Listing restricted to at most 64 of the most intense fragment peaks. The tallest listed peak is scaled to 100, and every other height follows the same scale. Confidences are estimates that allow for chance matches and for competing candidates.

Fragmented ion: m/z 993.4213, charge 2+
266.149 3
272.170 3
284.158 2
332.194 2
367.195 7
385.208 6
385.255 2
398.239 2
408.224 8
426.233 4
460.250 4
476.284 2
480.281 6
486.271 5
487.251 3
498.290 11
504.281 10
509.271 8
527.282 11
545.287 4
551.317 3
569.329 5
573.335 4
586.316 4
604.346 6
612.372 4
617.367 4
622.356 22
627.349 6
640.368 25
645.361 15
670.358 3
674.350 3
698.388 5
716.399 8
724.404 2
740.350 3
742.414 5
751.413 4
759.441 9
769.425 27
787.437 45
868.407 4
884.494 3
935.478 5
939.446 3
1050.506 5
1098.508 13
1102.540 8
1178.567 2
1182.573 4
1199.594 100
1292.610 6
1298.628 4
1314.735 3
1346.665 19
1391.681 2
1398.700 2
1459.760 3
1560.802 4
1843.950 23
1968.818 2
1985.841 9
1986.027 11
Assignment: GDMMC[Carbamidomethyl]VNQN[Deamidated]GGYLC[Carbamidomethyl]IPR (confidence 90%)
Modified residues: carbamidomethylation on C5, deamidation on N9 and carbamidomethylation on C14 | Calculated mass: 1984.8264 Da | Mass error: +0.8 ppm | Share of listed intensity explained: 7% | Taxon: Homo sapiens
Labelled peaks: precursor = 1985.841, y11 = 1292.610, y8 = 935.478, y9 = 1050.506, y4 = 545.287, y2 = 272.170, y10 = 1178.567, y3 = 385.255, y12 = 1391.681

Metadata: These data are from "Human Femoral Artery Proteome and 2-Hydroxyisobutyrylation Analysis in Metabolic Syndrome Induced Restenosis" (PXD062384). Organism(s): Homo sapiens. Digestion of the proteins employed trypsin. MS/MS acquired on timsTOF Pro. Fragment peaks have been charge-reduced to 1+ wherever their charge could be determined.